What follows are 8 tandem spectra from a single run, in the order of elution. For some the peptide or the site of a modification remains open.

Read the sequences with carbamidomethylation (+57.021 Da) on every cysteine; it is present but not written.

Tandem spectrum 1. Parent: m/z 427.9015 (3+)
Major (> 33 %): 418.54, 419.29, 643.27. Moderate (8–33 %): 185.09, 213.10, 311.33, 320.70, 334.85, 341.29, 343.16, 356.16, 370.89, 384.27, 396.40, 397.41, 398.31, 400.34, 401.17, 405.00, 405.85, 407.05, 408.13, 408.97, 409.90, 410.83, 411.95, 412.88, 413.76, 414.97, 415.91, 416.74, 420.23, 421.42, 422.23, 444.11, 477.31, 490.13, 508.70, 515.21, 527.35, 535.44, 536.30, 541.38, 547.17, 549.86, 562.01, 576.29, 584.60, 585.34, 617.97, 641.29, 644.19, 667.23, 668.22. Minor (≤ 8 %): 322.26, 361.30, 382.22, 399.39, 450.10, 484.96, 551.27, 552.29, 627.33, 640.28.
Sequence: unidentified

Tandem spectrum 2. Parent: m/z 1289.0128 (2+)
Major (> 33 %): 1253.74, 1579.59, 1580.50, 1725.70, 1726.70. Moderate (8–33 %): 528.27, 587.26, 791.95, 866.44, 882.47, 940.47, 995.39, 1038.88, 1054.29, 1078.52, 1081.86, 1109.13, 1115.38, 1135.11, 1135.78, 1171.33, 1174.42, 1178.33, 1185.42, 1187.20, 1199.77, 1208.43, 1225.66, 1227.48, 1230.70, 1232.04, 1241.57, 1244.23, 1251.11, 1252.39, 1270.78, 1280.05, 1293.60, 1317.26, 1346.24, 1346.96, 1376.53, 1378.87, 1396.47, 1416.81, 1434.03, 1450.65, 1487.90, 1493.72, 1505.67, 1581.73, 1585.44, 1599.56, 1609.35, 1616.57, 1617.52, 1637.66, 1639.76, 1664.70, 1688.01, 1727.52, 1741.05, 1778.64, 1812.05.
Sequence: unidentified

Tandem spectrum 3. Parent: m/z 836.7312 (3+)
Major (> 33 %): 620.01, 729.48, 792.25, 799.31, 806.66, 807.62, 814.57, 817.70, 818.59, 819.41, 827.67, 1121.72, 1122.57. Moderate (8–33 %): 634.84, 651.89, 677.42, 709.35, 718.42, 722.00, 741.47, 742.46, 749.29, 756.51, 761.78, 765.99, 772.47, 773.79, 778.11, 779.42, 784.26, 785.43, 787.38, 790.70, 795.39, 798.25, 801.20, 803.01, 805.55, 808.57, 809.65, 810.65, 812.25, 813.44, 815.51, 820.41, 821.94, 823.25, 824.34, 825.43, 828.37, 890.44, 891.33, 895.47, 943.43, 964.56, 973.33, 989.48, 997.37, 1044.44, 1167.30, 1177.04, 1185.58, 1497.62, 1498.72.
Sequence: no confident match

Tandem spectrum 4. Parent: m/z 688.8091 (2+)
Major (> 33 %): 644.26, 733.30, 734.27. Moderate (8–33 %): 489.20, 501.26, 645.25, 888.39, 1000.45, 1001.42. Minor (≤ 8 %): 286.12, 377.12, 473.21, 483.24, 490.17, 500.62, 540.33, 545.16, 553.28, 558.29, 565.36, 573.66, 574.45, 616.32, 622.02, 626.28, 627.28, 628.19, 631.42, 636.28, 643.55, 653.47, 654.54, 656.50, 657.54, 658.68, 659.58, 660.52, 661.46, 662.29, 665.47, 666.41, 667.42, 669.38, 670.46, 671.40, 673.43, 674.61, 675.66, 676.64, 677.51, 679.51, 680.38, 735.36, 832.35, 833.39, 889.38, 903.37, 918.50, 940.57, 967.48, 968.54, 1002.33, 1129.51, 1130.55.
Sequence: no reliable match

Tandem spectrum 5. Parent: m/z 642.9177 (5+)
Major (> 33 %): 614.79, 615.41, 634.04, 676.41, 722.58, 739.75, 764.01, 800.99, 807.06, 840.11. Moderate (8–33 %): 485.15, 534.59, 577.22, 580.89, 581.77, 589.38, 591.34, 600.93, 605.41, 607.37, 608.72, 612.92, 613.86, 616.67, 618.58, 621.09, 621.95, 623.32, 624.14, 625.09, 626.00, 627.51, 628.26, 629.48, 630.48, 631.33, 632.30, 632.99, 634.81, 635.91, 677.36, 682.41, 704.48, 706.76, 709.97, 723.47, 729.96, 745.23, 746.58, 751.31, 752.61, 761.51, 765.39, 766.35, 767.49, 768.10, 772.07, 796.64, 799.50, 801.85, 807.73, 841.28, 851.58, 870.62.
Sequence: no peptide assigned

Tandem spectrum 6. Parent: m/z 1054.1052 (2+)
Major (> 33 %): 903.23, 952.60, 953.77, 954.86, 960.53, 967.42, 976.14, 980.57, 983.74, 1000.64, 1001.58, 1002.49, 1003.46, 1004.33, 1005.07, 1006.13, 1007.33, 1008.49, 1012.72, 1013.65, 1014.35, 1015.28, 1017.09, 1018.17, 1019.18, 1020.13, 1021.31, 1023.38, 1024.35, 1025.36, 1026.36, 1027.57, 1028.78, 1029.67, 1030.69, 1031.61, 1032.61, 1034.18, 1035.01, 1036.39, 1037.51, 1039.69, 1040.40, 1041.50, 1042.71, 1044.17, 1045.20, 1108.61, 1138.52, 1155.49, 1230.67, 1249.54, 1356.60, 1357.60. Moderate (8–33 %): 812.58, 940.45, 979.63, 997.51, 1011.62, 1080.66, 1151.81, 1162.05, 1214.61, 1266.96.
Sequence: not identified

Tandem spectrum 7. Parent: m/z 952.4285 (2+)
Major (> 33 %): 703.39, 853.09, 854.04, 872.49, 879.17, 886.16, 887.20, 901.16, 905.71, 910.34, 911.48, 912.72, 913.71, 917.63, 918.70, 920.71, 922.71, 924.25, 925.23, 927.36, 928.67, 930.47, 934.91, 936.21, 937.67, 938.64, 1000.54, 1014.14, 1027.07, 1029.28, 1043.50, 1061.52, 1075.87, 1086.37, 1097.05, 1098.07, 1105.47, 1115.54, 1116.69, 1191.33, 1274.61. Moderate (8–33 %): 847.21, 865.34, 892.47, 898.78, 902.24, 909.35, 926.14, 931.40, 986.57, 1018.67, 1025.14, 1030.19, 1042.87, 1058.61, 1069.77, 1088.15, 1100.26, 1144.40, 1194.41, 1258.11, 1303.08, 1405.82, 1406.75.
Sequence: unassigned

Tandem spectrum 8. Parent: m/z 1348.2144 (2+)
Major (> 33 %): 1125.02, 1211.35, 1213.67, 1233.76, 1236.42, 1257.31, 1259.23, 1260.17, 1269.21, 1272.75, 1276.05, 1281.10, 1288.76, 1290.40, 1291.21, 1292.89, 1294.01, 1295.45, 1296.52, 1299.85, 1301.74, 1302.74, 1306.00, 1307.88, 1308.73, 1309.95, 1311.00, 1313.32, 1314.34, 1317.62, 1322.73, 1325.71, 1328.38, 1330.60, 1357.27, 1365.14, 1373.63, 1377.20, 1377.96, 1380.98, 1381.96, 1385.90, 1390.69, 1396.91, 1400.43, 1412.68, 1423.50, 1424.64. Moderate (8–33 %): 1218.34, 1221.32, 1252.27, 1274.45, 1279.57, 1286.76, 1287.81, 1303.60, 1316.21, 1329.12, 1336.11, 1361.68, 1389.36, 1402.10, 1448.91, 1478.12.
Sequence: none found

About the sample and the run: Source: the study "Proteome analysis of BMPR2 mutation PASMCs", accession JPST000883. Biological source: Mus musculus. Recorded for this sample: material: pulmonary artery smooth muscle cells; genotype: BMPR2 mutant, PERK conditional knockout; treatment: hypoxia. Proteins were subjected to digestion with trypsin. Source instrument: Orbitrap Fusion ETD. Fragment tolerance: 0.5 m/z.